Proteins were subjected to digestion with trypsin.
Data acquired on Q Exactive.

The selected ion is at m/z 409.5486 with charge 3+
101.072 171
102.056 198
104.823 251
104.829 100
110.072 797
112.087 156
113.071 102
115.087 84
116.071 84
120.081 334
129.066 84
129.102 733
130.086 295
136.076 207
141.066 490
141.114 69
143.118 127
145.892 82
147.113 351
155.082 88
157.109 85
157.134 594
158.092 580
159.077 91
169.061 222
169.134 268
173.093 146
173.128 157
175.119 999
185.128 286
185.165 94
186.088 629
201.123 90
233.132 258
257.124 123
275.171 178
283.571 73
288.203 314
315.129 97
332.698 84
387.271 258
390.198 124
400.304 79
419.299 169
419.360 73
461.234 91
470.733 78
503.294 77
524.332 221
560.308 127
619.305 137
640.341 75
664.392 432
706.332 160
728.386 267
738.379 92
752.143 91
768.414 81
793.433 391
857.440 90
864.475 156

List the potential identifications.
IANAEGM(ox)HVIR (near certain)

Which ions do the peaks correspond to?
- 102.056: immonium E
- 110.072: immonium H
- 112.087: immonium R-NH3
- 157.109: y1-H2O
- 157.134: a2
- 158.092: y1-NH3
- 175.119: y1
- 185.128: b2
- 257.124: internal ANA
- 288.203: y2
- 315.129: internal NAE
- 387.271: y3
- 524.332: y4
- 664.392: y6-CH4SO
- 728.386: y6
- 793.433: y7-CH4SO
- 857.440: y7
- 864.475: y8-CH4SO

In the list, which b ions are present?
b2.

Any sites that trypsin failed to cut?
The peptide contains none.